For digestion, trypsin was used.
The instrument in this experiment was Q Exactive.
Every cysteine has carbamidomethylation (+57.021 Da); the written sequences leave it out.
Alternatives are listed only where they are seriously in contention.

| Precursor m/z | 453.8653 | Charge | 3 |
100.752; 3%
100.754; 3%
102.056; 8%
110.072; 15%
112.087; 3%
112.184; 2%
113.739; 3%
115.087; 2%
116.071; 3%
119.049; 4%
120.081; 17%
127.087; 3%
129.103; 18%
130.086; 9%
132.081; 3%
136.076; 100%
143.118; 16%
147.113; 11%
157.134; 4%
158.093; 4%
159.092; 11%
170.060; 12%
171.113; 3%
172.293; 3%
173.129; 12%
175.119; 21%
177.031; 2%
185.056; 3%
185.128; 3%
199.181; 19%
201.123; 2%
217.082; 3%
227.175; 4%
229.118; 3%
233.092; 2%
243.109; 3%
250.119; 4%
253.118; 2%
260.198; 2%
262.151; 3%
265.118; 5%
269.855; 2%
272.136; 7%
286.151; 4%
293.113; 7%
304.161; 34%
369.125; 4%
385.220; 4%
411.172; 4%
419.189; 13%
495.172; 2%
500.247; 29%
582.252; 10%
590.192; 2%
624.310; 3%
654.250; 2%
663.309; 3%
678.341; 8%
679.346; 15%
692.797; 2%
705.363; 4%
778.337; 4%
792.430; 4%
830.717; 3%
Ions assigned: 175.119 is y(1) | 304.161 is y(2) | 419.189 is y(3) | 582.252 is y(4) | 272.136 is b(2) | 385.220 is b(3) | 500.247 is b(4) | 663.309 is b(5) | 778.337 is b(6) | 158.093 is y(1)-NH3 | 286.151 is y(2)-H2O | 201.123 is internal LD-CO | 229.118 is internal LD | 102.056 is immonium E | 112.087 is immonium R-NH3 | 136.076 is immonium Y
Sequence: DRLDYDYDER
Reliability: 99%
Also possible: none in contention
Mods: none | Chemical formula: C57H82N16O23 | Precursor error: +0.1 ppm | Residues whose order the peaks leave open: D1-R2